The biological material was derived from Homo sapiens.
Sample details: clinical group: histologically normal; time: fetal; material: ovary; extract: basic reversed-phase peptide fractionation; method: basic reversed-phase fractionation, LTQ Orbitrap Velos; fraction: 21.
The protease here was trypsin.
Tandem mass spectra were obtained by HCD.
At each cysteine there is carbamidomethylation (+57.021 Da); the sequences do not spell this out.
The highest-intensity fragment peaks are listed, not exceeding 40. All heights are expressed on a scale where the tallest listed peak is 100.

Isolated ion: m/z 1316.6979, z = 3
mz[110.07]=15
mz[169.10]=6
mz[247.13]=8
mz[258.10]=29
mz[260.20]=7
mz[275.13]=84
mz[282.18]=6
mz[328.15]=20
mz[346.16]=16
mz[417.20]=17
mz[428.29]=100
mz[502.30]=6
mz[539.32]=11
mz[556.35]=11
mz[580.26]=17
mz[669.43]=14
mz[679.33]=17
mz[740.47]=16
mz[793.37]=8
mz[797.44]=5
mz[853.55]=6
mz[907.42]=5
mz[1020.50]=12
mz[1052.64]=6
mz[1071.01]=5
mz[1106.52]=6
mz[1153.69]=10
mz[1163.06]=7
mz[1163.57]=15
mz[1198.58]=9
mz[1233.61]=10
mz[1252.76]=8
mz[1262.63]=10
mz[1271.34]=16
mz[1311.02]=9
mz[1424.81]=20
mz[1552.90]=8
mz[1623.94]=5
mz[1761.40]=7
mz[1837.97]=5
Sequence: HHAAYVNNLNVTEEKYQEALAKGDVTAQIALQPALK
Probability: 0.99
Close rivals: nothing close
Modified residues: none; Monoisotopic mass: 3947.0541 Da; Precursor error: +4.5 ppm; Matched intensity: 88%; Bonds covered: 23 of 35; Protein match: Superoxide dismutase [Mn], mitochondrial (SOD2, P04179); Species: Homo sapiens; Order not shown by the fragments: N10-V11, T12-E18, G23-D24, A27-Q28, P33-A34, L35-K36
Annotation: 428.29 -> y(4), 275.13 -> b(2), 1424.81 -> y(14), 328.15 -> b(3)-H2O, 417.20 -> b(4), 580.26 -> b(5), 679.33 -> b(6), 346.16 -> b(3), 740.47 -> y(7), 1163.57 -> b(20)++ M+1, 110.07 -> imm. H, 669.43 -> y(6), 1020.50 -> b(9), 556.35 -> y(5), 539.32 -> y(5)-NH3, 1233.61 -> b(11), 1153.69 -> y(11), 1262.63 -> b(22)++, 1198.58 -> b(21)++, 1311.02 -> p-NH3+++, 1252.76 -> y(12), 247.13 -> a(2), 793.37 -> b(7), 1552.90 -> y(15), 260.20 -> y(2), 1163.06 -> b(20)++, 853.55 -> y(8), 282.18 -> PAL internal, 169.10 -> PA internal, 1052.64 -> y(10), 1106.52 -> b(19)++, 907.42 -> b(8), 1623.94 -> y(16), 1071.01 -> b(18)++